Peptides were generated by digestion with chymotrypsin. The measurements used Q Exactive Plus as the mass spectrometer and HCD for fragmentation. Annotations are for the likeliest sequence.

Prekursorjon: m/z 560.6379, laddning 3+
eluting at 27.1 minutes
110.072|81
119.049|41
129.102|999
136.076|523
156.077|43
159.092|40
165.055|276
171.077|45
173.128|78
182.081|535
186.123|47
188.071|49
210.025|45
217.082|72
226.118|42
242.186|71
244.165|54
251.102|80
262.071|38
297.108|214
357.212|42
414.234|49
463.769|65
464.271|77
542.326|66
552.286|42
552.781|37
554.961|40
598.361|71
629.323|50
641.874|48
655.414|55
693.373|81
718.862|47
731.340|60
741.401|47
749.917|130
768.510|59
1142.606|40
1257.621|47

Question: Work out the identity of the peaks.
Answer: 182.081 [y1], 297.108 [y2], 242.186 [b2], 357.212 [b3], 414.234 [b4], 542.326 [b5], 655.414 [b6], 598.361 [b11^2], 641.874 [b12^2], 749.917 [b14^2], 741.401 [b14-NH3^2], 554.961 [precursor-NH3^3], 186.123 [int(GK)], 217.082 [int(TD)], 136.076 [imm(Y)]

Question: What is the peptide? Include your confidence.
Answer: IKDGKLIKNNASTDY
Match confidence: 0.98
Competing matches: none found

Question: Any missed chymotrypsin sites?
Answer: Yes, 1; the enzyme did not cut after L6.

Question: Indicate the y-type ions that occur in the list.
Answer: y1 and y2.